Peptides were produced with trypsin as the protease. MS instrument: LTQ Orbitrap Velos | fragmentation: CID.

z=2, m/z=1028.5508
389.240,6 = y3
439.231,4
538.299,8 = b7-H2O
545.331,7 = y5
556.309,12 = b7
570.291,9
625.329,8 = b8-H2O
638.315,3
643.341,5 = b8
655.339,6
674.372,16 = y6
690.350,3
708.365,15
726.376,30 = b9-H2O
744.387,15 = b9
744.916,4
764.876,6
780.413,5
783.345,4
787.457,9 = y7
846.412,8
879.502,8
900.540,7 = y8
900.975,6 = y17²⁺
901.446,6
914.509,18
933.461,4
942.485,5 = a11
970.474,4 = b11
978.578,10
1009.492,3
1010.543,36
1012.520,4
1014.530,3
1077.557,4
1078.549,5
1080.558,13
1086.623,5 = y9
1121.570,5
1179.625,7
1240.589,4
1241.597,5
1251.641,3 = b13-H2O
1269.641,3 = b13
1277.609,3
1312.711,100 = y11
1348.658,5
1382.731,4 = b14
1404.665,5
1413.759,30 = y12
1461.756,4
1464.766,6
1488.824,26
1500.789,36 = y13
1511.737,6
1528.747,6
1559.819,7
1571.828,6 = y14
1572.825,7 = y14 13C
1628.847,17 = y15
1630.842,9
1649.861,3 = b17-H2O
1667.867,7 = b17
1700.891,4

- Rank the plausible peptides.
  VGVTAGASTPEWLIEGVIEK, probability 0.99